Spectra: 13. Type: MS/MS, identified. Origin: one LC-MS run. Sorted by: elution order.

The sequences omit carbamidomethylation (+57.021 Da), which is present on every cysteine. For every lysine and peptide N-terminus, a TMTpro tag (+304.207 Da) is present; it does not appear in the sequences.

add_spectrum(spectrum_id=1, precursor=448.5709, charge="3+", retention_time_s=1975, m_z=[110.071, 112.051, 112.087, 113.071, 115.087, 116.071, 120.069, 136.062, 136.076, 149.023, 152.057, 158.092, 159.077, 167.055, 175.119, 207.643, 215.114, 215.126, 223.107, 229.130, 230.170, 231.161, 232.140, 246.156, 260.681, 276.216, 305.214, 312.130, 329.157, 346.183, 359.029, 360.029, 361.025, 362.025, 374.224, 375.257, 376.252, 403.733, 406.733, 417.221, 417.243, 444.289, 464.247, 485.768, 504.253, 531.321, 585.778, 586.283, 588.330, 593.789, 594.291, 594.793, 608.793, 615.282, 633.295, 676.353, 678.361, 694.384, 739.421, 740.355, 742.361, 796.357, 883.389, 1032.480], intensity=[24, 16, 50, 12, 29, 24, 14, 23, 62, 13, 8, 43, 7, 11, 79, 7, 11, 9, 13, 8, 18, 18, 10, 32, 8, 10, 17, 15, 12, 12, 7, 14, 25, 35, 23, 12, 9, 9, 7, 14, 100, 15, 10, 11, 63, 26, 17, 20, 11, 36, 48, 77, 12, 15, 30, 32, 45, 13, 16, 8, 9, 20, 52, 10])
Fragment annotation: 175.119 [y1], 232.140 [y2], 346.183 [y3], 417.221 [y4], 504.253 [y5], 633.295 [y6], 796.357 [y7], 883.389 [y8], 231.161 [b1++], 464.247 [b5++], 158.092 [y1-NH3], 215.114 [y2-NH3], 329.157 [y3-NH3], 615.282 [y6-H2O], 531.321 [b2-NH3], 694.384 [b3-NH3], 112.087 [imm. R-NH3], 136.076 [imm. Y], 305.214 [whole tag]
ID: RSYESANGR, 0.99
Modified residues: only the fixed ones
Matched intensity: 38%
Neutral mass: 1342.691 Da

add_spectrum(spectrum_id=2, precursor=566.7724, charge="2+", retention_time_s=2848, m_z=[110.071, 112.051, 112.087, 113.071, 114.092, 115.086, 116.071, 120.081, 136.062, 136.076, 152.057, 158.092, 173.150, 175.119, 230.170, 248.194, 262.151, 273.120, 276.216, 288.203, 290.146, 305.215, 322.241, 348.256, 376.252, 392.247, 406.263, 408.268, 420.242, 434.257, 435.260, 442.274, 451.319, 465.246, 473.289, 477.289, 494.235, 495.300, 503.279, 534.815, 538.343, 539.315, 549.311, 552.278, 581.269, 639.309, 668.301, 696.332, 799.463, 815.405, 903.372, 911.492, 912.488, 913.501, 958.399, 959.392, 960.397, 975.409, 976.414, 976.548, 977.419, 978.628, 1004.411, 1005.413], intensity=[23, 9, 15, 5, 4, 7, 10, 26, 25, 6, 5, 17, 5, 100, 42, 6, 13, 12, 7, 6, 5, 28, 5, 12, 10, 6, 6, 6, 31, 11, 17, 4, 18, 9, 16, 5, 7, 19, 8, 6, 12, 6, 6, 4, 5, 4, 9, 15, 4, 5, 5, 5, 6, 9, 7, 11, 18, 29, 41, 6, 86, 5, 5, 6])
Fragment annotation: 175.119 [y1], 290.146 [y2], 494.235 [y4], 581.269 [y5], 668.301 [y6], 465.246 [b1], 552.278 [b2], 639.309 [b3], 696.332 [b4], 158.092 [y1-NH3], 273.120 [y2-NH3], 112.087 [imm. R-NH3], 120.081 [imm. F], 305.215 [whole tag]
ID: CSSGFDR, 0.99
Modified residues: only the fixed ones
Matched intensity: 29%
Neutral mass: 1131.530 Da

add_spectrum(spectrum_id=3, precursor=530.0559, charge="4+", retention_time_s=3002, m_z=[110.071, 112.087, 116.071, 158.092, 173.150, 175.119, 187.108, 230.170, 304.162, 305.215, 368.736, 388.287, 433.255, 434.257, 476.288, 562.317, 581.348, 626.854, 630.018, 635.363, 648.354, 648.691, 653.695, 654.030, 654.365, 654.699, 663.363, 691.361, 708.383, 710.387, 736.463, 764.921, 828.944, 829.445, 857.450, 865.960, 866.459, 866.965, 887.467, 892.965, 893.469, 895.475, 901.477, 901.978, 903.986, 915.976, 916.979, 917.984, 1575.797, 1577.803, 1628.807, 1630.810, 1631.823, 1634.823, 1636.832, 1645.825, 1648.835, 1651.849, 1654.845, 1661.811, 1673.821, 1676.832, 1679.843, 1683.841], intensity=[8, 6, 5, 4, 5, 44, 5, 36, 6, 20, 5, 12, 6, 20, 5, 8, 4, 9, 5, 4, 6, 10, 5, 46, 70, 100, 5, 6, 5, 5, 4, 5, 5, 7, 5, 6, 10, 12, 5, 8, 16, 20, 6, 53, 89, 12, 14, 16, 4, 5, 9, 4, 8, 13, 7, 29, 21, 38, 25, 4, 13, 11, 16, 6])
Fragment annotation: 175.119 [y1], 304.162 [y2], 736.463 [y3], 368.736 [y3++], 433.255 [y4++], 476.288 [y6+++], 434.257 [b1], 562.317 [b2], 691.361 [b3], 626.854 [b5++], 158.092 [y1-NH3], 663.363 [a3], 112.087 [imm. R-NH3], 305.215 [whole tag]
ID: EQEKEEKER, 0.90
Modified residues: only the fixed ones
Matched intensity: 15%
Neutral mass: 2116.194 Da

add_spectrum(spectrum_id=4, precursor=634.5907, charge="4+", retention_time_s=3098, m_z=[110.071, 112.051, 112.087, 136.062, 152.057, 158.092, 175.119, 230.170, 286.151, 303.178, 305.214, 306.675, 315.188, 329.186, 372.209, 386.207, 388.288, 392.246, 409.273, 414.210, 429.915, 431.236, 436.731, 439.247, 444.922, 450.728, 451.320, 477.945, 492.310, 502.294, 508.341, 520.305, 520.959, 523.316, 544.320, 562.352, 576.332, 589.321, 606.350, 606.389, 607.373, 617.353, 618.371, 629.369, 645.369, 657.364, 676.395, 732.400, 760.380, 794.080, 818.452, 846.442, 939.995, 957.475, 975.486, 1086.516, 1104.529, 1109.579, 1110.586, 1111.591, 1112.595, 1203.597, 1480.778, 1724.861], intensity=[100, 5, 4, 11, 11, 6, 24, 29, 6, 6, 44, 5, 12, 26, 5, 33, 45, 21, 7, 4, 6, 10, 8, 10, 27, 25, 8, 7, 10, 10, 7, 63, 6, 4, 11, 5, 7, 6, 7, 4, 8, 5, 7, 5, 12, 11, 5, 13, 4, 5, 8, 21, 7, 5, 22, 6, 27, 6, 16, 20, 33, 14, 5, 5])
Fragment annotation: 175.119 [y1], 303.178 [y2], 431.236 [y3], 544.320 [y4], 645.369 [y5], 732.400 [y6], 846.442 [y7], 975.486 [y8], 1104.529 [y9], 1203.597 [y10], 818.452 [y11++], 939.995 [y13++], 392.246 [b1], 520.305 [b2], 657.364 [b3], 329.186 [b3++], 386.207 [b4++], 450.728 [b5++], 444.922 [b6+++], 477.945 [b7+++], 520.959 [b8+++], 158.092 [y1-NH3], 286.151 [y2-NH3], 414.210 [y3-NH3], 957.475 [y8-H2O], 1086.516 [y9-H2O], 502.294 [b2-H2O], 492.310 [a2], 629.369 [a3], 562.352 [int EK], 676.395 [int NEK], 110.071 [imm. H], 112.087 [imm. R-NH3], 305.214 [whole tag]
ID: SQHNEKVEENSTLQQR, 0.99
Modified residues: only the fixed ones
Matched intensity: 66%
Neutral mass: 2534.334 Da

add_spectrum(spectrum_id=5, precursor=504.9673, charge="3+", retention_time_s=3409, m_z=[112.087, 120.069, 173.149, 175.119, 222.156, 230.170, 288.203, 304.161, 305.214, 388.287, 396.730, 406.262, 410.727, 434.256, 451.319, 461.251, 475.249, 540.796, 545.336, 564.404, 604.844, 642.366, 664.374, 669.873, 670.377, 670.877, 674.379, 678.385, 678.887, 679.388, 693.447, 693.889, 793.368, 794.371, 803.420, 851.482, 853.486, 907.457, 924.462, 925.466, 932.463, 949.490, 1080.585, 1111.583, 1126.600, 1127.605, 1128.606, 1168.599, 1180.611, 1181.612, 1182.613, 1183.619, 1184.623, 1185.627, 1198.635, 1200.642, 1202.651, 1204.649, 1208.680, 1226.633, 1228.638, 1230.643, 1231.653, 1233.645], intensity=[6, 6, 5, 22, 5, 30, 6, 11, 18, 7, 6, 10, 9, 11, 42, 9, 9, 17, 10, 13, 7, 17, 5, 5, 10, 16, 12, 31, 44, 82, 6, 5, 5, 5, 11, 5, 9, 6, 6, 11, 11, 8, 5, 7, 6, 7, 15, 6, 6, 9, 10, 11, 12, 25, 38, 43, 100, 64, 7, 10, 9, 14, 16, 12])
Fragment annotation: 451.319 [y1], 564.404 [y2], 693.447 [y3], 406.262 [b1], 410.727 [b4++], 949.490 [b5], 475.249 [b5++], 545.336 [b2-NH3], 674.379 [b3-NH3], 803.420 [b4-NH3], 932.463 [b5-NH3], 112.087 [imm. R-NH3], 305.214 [whole tag]
ID: TREEELK, 0.90
Modified residues: only the fixed ones
Matched intensity: 17%
Neutral mass: 1511.880 Da

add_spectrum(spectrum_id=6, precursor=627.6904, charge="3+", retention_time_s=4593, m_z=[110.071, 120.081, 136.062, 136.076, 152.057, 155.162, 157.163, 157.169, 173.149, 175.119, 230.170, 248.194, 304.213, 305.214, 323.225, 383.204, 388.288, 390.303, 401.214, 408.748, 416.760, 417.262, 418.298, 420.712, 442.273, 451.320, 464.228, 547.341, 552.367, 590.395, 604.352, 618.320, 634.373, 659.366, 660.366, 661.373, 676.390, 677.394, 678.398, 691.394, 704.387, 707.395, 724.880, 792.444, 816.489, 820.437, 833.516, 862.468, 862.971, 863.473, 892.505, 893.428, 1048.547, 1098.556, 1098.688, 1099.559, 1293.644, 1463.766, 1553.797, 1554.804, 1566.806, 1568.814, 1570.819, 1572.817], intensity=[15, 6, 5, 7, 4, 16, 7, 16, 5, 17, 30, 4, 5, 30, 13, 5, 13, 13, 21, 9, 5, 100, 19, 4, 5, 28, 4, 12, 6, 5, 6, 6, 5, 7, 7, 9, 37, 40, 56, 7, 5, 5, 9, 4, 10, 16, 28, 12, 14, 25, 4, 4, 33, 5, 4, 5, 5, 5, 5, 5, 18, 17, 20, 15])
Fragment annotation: 451.320 [y1], 892.505 [y5], 1463.766 [y10], 418.298 [b1], 547.341 [b2], 691.394 [y3-NH3], 390.303 [a1], 305.214 [whole tag]
ID: LENIQSPSEQK, 0.90
Modified residues: only the fixed ones
Matched intensity: 13%
Neutral mass: 1880.049 Da

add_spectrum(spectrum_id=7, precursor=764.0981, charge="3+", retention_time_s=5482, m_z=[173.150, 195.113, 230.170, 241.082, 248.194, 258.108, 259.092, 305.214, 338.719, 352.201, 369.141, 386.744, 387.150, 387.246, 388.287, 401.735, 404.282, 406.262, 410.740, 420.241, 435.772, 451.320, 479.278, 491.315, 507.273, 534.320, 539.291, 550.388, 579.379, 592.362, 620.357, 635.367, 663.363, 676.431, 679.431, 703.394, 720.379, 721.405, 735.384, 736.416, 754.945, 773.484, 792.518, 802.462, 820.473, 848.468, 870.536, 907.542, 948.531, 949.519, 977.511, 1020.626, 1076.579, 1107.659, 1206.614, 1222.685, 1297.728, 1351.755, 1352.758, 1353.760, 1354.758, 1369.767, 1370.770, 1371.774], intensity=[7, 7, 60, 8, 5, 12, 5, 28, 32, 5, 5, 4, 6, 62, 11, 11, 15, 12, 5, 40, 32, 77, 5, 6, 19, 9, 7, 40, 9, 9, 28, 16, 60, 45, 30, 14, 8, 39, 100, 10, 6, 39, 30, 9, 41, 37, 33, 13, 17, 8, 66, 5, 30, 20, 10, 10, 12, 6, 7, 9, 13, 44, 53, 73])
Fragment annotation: 451.320 [y1], 579.379 [y2], 676.431 [y3], 338.719 [y3++], 773.484 [y4], 387.246 [y4++], 870.536 [y5], 435.772 [y5++], 404.282 [b1], 491.315 [b2], 620.357 [b3], 721.405 [b4], 820.473 [b5], 948.531 [b6], 1206.614 [b8], 534.320 [y7-NH3++], 663.363 [y9-NH3++], 703.394 [b4-H2O], 802.462 [b5-H2O], 592.362 [a3], 369.141 [int QEE-H2O], 387.150 [int QEE], 305.214 [whole tag]
ID: VSETVQEELTPPPQK, 0.99
Modified residues: only the fixed ones
Matched intensity: 42%
Neutral mass: 2289.272 Da
Further peaks fit a co-eluting peptide: DSLDIEVK (2+), giving 507.273 [b2], 550.388 [y2], 679.431 [y3], 735.384 [b4], 792.518 [y4], 848.468 [b5], 907.542 [y5], 977.511 [b6], 1020.626 [y6], 1076.579 [b7], 1107.659 [y7]

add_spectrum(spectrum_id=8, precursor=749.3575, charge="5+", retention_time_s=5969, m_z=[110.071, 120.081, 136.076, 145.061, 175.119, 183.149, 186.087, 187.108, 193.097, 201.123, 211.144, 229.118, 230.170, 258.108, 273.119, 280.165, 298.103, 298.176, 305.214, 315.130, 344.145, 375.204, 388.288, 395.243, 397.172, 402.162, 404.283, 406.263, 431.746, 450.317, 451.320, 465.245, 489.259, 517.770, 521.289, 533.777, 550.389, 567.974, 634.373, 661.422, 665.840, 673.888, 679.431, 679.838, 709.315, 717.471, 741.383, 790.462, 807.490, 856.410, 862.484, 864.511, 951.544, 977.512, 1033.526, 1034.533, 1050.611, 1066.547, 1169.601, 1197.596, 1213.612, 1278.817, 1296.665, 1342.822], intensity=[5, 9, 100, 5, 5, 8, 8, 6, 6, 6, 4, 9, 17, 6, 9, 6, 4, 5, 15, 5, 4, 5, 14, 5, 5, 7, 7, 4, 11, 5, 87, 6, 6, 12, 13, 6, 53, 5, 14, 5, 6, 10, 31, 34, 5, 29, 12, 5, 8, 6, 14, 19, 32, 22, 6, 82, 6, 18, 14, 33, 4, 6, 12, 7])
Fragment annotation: 175.119 [y1], 741.383 [y6], 856.410 [y7], 1066.547 [y9], 533.777 [y9++], 1213.612 [y10], 465.245 [b1], 709.315 [b3], 679.838 [b6++], 110.071 [imm. H], 120.081 [imm. F], 305.214 [whole tag]
ID: CEDCGKPLSIEADDNGCFPLDGHVLCR, 0.90
Modified residues: only the fixed ones
Matched intensity: 13%
Neutral mass: 3741.751 Da
Further peaks fit a co-eluting peptide: TDLDLDGYVSGQEVK (3+), giving 451.320 [y1], 521.289 [b2], 550.389 [y2], 634.373 [b3], 679.431 [y3], 807.490 [y4], 862.484 [b5], 864.511 [y5], 951.544 [y6], 977.512 [b6], 1034.533 [b7], 1050.611 [y7], 1197.596 [b8], 1296.665 [b9]

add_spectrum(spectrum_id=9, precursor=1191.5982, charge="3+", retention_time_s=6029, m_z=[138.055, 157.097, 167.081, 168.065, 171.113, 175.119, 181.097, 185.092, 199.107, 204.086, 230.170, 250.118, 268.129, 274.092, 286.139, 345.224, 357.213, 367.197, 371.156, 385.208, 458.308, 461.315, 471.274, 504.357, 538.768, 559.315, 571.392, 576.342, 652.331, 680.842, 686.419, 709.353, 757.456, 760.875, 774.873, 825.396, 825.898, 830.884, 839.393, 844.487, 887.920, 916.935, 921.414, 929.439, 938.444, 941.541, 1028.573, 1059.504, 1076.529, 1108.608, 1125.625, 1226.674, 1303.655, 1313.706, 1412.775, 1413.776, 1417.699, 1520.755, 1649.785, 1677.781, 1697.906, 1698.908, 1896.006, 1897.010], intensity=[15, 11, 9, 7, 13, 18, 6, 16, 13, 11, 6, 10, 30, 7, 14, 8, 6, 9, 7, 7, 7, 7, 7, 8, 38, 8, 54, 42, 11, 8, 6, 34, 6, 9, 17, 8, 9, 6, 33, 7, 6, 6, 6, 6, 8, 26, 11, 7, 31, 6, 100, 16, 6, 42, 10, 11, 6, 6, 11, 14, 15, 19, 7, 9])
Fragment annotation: 175.119 [y1], 345.224 [y3], 458.308 [y4], 571.392 [y5], 686.419 [y6], 757.456 [y7], 844.487 [y8], 941.541 [y9], 471.274 [y9++], 1028.573 [y10], 1125.625 [y11], 1226.674 [y12], 1313.706 [y13], 1412.775 [y14], 1697.906 [y17], 1896.006 [y19], 461.315 [b1], 576.342 [b2], 1076.529 [b7], 538.768 [b7++], 1303.655 [b9], 652.331 [b9++], 680.842 [b10++], 1417.699 [b11], 709.353 [b11++], 774.873 [b12++], 1677.781 [b13], 839.393 [b13++], 887.920 [b14++], 938.444 [b15++], 1108.608 [y11-NH3], 559.315 [b2-NH3], 1059.504 [b7-NH3], 830.884 [b13-NH3++], 929.439 [b15-H2O++], 1649.785 [a13], 157.097 [int PS-CO], 167.081 [int PS-H2O], 171.113 [int LG], 181.097 [int PT-H2O], 185.092 [int PS], 199.107 [int PT], 268.129 [int TPS-H2O], 286.139 [int TPS], 371.156 [int PSAD], 385.208 [int PSTV], 1413.776 [y14 isotope], 1698.908 [y17 isotope], 1897.010 [y19 isotope]
ID: RDPSSNDINGGMEPTPSTVSTPSPSADLLGLR, 0.99
Modified residues: only the fixed ones
Matched intensity: 87%
Neutral mass: 3571.773 Da

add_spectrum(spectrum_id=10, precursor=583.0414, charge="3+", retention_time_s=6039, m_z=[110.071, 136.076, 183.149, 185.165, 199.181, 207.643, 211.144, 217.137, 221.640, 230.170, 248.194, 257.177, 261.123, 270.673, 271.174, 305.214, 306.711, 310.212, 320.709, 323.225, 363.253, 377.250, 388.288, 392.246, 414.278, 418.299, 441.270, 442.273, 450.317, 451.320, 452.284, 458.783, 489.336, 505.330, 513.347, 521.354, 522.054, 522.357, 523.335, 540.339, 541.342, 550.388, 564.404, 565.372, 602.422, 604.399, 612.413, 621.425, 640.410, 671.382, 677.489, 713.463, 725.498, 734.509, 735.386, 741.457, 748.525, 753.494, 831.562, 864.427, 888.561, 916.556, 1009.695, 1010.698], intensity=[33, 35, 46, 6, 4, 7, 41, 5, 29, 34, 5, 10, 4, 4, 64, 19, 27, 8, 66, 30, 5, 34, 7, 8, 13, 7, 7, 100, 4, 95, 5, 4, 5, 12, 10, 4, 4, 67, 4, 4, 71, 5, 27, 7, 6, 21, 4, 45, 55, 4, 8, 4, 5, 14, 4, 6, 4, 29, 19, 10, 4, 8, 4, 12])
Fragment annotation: 451.320 [y1], 522.357 [y2], 621.425 [y3], 734.509 [y4], 831.562 [y5], 442.273 [b1], 221.640 [b1++], 541.342 [b2], 271.174 [b2++], 640.410 [b3], 320.709 [b3++], 753.494 [b4], 377.250 [b4++], 916.556 [b5], 458.783 [b5++], 505.330 [y2-NH3], 604.399 [y3-NH3], 523.335 [b2-H2O], 414.278 [a1], 513.347 [a2], 612.413 [a3], 725.498 [a4], 888.561 [a5], 183.149 [int PL-CO], 211.144 [int PL], 261.123 [int YP], 310.212 [int PLV], 110.071 [imm. H], 136.076 [imm. Y], 305.214 [whole tag]
ID: HVVLYPLVAK, 0.99
Modified residues: only the fixed ones
Matched intensity: 77%
Neutral mass: 1746.102 Da

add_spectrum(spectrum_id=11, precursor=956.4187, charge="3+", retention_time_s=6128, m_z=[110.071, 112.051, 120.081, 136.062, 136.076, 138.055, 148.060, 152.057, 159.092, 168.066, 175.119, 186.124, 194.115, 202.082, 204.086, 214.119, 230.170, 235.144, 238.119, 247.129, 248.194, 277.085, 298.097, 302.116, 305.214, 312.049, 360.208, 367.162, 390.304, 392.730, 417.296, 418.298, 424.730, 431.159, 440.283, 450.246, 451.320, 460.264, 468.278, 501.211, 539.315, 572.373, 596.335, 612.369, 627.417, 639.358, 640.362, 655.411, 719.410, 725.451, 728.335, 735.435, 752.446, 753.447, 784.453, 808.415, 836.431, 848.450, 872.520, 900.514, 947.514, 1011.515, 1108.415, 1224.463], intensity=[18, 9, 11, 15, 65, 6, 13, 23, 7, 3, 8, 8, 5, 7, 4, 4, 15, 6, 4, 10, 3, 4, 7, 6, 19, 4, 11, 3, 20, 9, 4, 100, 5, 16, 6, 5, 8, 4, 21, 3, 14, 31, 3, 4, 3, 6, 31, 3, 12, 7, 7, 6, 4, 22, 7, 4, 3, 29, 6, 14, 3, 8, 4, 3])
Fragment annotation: 148.060 [y1], 247.129 [y2], 418.298 [b1], 572.373 [b3], 719.410 [b4], 848.450 [b5], 1011.515 [b6], 655.411 [b4-CH4SO], 784.453 [b5-CH4SO], 947.514 [b6-CH4SO], 390.304 [a1], 186.124 [int NV-CO], 202.082 [int SN], 214.119 [int NV], 277.085 [int M[Oxidation]E], 298.097 [int CH], 302.116 [int PGM[Oxidation]], 431.159 [int PGM[Oxidation]E], 501.211 [int HTFD], 110.071 [imm. H], 120.081 [imm. F], 136.076 [imm. Y], 305.214 [whole tag]
ID: LPGM[Oxidation]EYVDGDFQCHTFDSSNVE, 0.90
Modified residues: oxidation on M4
Matched intensity: 55%
Neutral mass: 2866.234 Da

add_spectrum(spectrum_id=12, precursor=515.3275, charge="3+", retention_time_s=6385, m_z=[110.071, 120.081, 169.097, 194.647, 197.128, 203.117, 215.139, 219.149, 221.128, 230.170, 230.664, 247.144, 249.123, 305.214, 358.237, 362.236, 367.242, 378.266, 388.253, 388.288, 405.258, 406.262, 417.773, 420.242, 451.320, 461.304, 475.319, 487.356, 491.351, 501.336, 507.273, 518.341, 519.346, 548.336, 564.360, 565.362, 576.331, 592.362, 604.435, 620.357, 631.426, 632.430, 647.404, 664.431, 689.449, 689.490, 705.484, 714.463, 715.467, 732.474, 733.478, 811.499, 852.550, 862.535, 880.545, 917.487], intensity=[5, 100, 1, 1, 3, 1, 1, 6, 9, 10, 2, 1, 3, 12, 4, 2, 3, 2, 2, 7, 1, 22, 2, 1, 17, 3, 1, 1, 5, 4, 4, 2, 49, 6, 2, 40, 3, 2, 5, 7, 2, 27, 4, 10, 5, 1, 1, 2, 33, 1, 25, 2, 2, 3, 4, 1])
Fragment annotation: 451.320 [y1], 565.362 [y2], 664.431 [y3], 811.499 [y4], 406.262 [b1], 519.346 [b2], 632.430 [b3], 733.478 [b4], 880.545 [b5], 548.336 [y2-NH3], 647.404 [y3-NH3], 501.336 [b2-H2O], 715.467 [b4-H2O], 862.535 [b5-H2O], 378.266 [a1], 491.351 [a2], 604.435 [a3], 705.484 [a4], 852.550 [a5], 197.128 [int IT-H2O], 215.139 [int IT], 219.149 [int FV-CO], 221.128 [int TF-CO], 247.144 [int FV], 249.123 [int TF], 120.081 [imm. F], 305.214 [whole tag]
ID: TLITFVNK, 0.99
Modified residues: only the fixed ones
Matched intensity: 83%
Neutral mass: 1542.961 Da

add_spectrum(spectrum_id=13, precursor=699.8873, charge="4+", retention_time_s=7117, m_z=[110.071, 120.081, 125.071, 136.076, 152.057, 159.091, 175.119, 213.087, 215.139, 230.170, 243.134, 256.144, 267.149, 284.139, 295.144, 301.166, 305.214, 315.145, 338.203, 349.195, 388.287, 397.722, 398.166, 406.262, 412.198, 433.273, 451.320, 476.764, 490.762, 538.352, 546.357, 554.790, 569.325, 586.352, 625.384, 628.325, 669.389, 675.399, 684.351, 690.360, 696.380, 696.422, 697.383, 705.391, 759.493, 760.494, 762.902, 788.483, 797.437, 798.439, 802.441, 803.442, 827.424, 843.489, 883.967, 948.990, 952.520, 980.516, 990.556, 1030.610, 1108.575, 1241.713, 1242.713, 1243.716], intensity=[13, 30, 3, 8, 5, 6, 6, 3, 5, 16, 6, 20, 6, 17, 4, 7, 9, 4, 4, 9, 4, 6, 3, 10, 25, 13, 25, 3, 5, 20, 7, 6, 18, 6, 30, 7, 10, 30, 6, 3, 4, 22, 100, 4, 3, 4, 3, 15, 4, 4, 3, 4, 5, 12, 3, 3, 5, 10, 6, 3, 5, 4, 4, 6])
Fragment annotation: 175.119 [y1], 705.391 [y9++], 762.902 [y10++], 827.424 [y11++], 883.967 [y12++], 433.273 [b1], 546.357 [b2], 675.399 [b3], 788.483 [b4], 1030.610 [b6], 295.144 [y5-NH3++], 696.380 [y9-H2O++], 305.214 [whole tag]
ID: QIEILELEDLEKECSLAR, 0.90
Modified residues: only the fixed ones
Matched intensity: 16%
Neutral mass: 2795.520 Da
Further peaks fit a co-eluting peptide: TYQPWQFFASSK (3+), giving 451.320 [y1], 538.352 [y2], 569.325 [b2], 625.384 [y3], 696.422 [y4], 697.383 [b3], 843.489 [y5], 980.516 [b5], 990.556 [y6], 1108.575 [b6]

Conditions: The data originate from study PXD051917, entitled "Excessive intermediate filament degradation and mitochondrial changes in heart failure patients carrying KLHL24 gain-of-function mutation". The origin of the sample is Homo sapiens. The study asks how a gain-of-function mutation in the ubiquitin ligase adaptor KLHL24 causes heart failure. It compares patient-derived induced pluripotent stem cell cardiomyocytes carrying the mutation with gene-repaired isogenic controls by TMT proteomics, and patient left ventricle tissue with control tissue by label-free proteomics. The proteins were cleaved with trypsin. Data were collected with HCD fragmentation on Orbitrap Exploris 480.